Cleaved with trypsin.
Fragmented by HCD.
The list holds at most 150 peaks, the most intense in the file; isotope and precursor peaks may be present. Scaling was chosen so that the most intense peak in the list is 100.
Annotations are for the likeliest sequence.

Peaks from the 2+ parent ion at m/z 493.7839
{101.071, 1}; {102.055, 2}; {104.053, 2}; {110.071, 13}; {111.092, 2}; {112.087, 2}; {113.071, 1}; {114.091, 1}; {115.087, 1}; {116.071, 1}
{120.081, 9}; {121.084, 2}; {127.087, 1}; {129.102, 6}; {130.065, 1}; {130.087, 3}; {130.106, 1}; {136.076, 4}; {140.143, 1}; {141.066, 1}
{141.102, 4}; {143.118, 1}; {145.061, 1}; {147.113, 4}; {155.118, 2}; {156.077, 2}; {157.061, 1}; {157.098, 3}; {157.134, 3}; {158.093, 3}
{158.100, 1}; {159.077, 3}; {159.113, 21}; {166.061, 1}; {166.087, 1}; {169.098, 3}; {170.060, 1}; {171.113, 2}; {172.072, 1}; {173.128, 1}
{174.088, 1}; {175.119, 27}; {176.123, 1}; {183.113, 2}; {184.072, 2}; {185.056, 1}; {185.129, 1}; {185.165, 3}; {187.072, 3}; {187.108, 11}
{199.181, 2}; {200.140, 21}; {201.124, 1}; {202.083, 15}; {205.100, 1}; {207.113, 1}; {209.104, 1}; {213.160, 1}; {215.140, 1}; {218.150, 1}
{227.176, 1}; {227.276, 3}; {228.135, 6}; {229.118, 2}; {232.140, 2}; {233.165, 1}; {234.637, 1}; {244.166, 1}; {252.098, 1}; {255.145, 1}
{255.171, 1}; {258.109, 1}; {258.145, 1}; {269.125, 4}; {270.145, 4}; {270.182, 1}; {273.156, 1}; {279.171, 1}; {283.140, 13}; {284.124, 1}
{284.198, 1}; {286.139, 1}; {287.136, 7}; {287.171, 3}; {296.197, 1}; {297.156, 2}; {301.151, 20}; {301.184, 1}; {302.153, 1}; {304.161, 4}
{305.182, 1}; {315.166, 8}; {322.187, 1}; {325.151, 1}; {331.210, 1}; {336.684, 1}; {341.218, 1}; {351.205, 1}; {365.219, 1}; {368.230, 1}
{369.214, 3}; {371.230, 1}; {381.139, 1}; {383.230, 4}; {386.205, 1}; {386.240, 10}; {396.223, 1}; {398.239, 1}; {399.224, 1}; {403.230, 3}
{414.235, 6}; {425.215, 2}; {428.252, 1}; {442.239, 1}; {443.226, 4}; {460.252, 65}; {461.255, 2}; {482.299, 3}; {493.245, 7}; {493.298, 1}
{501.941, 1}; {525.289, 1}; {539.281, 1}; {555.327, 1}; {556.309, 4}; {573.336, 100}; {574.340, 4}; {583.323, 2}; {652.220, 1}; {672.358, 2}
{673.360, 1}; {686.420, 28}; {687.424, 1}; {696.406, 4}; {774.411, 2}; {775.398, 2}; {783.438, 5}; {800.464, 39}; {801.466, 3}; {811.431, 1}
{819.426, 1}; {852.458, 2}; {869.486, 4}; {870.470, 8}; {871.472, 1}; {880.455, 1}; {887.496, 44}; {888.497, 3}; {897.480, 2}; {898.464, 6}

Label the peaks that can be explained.
175.119,y1
304.161,y2
403.230,y3
460.252,y4
573.336,y5
287.171,y5^2
686.420,y6
800.464,y7
887.496,y8
187.108,b2
301.151,b3
414.235,b4
158.093,y1-NH3
287.136,y2-NH3
386.205,y3-NH3
442.239,y4-H2O
443.226,y4-NH3
555.327,y5-H2O
556.309,y5-NH3
783.438,y7-NH3
869.486,y8-H2O
870.470,y8-NH3
169.098,b2-H2O
283.140,b3-H2O
284.124,b3-NH3
396.223,b4-H2O
159.113,a2
273.156,a3
386.240,a4
129.102,internal GV-CO
143.118,internal IG-CO
157.098,internal GV
171.113,internal IG
174.088,internal SN-CO
184.072,internal SN-H2O
199.181,internal II-CO
200.140,internal NI-CO
201.124,internal VE-CO
202.083,internal SN
227.176,internal II
228.135,internal NI
229.118,internal VE
270.182,internal IGV
284.198,internal IIG
286.139,internal GVE
297.156,internal SNI-H2O
315.166,internal SNI
341.218,internal NII
398.239,internal NIIG
399.224,internal IGVE
428.252,internal SNII
102.055,imm. E
112.087,imm. R-NH3
130.106,internal GV-CO isotope
158.100,internal GV isotope
176.123,y1 isotope
302.153,b3 isotope
461.255,y4 isotope
574.340,y5 isotope
687.424,y6 isotope
801.466,y7 isotope
871.472,y8-NH3 isotope
888.497,y8 isotope

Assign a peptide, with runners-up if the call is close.
VSNIIGVER 0.99